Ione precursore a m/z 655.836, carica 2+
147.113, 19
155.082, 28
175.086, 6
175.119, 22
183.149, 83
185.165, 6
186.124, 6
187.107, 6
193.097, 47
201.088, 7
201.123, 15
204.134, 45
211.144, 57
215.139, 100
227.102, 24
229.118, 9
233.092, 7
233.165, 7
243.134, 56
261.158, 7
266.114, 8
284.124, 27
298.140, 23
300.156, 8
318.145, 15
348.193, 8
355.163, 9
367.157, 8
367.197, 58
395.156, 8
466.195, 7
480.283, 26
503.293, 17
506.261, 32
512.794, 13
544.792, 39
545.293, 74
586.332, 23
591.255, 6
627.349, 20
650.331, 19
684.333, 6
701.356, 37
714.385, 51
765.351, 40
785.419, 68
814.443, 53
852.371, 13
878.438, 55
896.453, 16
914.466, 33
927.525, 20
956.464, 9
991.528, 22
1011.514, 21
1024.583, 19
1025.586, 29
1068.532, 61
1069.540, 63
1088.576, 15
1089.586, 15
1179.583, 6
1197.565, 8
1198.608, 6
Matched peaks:
m/z 147.113: y1+ +K
m/z 204.134: y2+ +G
m/z 367.197: y3+ +Y
m/z 480.283: y4+ +L
m/z 627.349: y5+ +F
m/z 714.385: y6+ +S
m/z 785.419: y7+ +A
m/z 914.466: y8+ +E
m/z 1011.514: y9+ +P
m/z 506.261: y9++
m/z 1068.532: y10+ +G
m/z 1197.565: y11+ +E
m/z 243.134: b2+ +LE
m/z 300.156: b3+ +G
m/z 186.124: y2-H2O+
m/z 187.107: y2-NH3+
m/z 896.453: y8-H2O+
m/z 215.139: a2+
m/z 266.114: int. EGP-H2O
m/z 284.124: int. EGP
m/z 298.140: int. PEA
m/z 348.193: int. SFL
m/z 355.163: int. GPEA
m/z 1069.540: y10+ iso1
Best hit: LEGPEASFLYGK
Estimated probability: 99%
Lower-ranked matches: nothing close
Modifications: none; Chemical formula: C61H91N13O19; Calculated monoisotopic mass: 1309.6554 Da; Intensity explained: 46%; Cleavages seen: 11 of 11; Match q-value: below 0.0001; Source protein: LPS export ABC transporter periplasmic protein LptC (B9G79_14310, A0A1Z3NB48); Protein positions: 247-258; Stretches of unproven order: none

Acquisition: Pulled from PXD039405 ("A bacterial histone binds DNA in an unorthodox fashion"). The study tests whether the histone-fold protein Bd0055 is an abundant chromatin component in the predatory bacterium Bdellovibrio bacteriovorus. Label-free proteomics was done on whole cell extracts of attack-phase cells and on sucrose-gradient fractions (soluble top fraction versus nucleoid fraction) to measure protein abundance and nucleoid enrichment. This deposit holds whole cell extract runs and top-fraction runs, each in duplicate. Sample conditions: organism: Bdellovibrio bacteriovorus; material: cells; extract: whole cell extract; method: Q Exactive, HCD, 120 min gradient. Digestion: trypsin. Fragmentation by HCD.